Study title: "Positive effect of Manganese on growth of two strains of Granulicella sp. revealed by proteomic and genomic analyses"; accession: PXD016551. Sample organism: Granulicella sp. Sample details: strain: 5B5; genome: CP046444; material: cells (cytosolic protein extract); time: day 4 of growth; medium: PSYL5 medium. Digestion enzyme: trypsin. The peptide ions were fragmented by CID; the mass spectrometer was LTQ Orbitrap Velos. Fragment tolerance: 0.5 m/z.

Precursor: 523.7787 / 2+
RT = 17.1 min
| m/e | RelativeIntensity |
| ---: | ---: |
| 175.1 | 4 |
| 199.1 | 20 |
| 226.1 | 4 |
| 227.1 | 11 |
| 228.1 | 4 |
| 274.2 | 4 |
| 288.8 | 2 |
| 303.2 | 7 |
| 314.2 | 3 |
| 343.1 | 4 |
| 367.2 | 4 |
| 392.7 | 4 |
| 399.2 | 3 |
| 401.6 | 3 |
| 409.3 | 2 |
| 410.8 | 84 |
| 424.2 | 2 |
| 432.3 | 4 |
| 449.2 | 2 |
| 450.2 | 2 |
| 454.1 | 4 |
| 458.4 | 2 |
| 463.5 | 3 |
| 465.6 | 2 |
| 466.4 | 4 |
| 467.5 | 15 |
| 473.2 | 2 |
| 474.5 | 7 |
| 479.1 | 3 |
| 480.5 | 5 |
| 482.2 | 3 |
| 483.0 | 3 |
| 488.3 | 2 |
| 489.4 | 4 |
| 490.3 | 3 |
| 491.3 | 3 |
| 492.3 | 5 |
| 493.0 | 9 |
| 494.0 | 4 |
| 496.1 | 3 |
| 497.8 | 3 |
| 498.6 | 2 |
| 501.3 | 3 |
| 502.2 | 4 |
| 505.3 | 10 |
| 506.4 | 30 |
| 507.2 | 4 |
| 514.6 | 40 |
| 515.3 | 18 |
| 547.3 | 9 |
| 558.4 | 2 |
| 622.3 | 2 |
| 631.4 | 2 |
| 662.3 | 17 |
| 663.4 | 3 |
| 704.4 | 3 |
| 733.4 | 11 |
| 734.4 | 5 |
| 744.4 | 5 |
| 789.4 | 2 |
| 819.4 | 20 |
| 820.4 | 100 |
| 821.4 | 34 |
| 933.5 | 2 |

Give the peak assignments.
175.1 y_1 +R, 303.2 y_2 +K, 432.3 y_3 +E, 547.3 y_4 +D, 662.3 y_5 +D, 733.4 y_6 +A, 820.4 y_7 +S, 410.8 y_7^2+, 933.5 y_8 +I, 467.5 y_8^2+, 227.1 b_2 +LI, 314.2 b_3 +S, 744.4 b_7, 482.2 b_5-H2O, 199.1 a_2, 514.6 prec-H2O^2+, 663.4 y_5 isotope, 734.4 y_6 isotope, 821.4 y_7 isotope

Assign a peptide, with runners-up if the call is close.
LISADDEKR - very strong

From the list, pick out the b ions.
b2, b3 and b7.

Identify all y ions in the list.
y1, y2, y3, y4, y5, y6, y7 and y8.

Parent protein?
Ribosome-recycling factor (frr, A0A7W7ZBY8, Granulicella aggregans), residues 152 to 160; number of other genes with the same peptide: 1.